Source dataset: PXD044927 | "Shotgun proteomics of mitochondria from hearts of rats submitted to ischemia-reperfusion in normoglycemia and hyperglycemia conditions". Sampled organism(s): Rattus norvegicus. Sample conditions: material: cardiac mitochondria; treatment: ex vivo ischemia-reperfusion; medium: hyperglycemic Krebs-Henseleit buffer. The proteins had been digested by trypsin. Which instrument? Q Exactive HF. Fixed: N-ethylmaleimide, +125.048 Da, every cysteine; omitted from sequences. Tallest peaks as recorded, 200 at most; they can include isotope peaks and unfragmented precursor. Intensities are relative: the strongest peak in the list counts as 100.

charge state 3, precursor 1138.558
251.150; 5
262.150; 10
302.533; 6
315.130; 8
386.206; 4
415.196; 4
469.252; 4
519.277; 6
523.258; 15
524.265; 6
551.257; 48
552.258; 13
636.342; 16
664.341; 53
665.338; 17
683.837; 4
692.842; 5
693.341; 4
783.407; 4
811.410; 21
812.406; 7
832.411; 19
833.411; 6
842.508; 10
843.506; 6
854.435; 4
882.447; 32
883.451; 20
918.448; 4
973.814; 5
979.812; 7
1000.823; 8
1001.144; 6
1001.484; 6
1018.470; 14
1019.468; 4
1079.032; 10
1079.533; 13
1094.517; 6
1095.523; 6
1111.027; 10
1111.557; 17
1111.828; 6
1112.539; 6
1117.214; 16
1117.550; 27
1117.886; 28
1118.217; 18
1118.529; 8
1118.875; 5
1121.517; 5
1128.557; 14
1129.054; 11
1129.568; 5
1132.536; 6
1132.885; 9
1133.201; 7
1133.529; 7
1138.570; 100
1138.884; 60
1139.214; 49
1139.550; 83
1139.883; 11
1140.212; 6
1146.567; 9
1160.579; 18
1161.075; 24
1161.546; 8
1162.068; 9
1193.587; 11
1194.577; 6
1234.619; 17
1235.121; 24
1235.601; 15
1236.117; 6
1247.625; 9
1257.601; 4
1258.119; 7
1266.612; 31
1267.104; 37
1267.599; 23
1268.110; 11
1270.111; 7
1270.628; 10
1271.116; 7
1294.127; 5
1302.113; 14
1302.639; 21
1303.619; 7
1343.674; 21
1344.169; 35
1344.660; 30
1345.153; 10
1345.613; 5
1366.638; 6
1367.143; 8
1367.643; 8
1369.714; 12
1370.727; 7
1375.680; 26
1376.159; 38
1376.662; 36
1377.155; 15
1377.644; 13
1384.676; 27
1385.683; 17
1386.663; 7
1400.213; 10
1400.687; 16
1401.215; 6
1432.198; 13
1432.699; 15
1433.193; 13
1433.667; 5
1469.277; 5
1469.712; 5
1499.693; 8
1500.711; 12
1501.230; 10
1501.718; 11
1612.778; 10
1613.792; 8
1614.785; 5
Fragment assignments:
  251.150 int HI
  262.150 y2
  315.130 b4
  469.252 int HIFA
  519.277 y4
  523.258 a6
  524.265 a6 M+1
  551.257 b6
  552.258 b6 M+1
  636.342 a7
  664.341 b7
  683.837 y12-H2O^2+
  692.842 y12^2+
  693.341 y12^2+ M+1
  783.407 a8
  811.410 b8
  812.406 b8 M+1
  832.411 y7
  833.411 y7 M+1
  882.447 b9
  883.451 b9 M+1
  1018.470 y9
  1019.468 y9 M+1
  1079.032 y19-CH4SO^2+
  1079.533 y19-CH4SO^2+ M+1
  1094.517 b11
  1095.523 b11 M+1
  1111.027 y19^2+
  1117.214 parent-CH4SO^3+
  1117.550 parent-CH4SO^3+ M+1
  1117.886 parent-CH4SO^3+ M+2
  1118.217 parent-CH4SO^3+ M+3
  1128.557 y10-H2O
  1129.568 y10-H2O M+1
  1132.536 parent-H2O^3+
  1132.885 parent-NH3^3+
  1146.567 y10
  1160.579 y20^2+
  1161.075 y20^2+ M+1
  1193.587 b12
  1247.625 y11
  1257.601 y22-H2O^2+
  1258.119 y22-NH3^2+
  1266.612 y22^2+
  1267.104 y22^2+ M+1
  1267.599 y22^2+ M+2
  1268.110 y22^2+ M+3
  1302.113 y23^2+
  1366.638 y24-H2O^2+
  1367.143 y24-H2O^2+ M+1
  1367.643 y24-H2O^2+ M+2
  1375.680 y24^2+
  1384.676 y12
  1385.683 y12 M+1
  1400.687 b14-H2O
  1432.198 y25^2+
  1432.699 y25^2+ M+1
  1433.193 y25^2+ M+2
  1499.693 y13
  1500.711 y26^2+
  1612.778 y14
  1613.792 y14 M+1
  1614.785 y14 M+2
Best match: GGAEVHIFAPDVPQM(+15.99)HVIDHTKGEPSEKESR
Conf.: 99%
Alternative assignments: none in contention
Mods: oxidation on M15
Chemical formula: C147H229N43O49S
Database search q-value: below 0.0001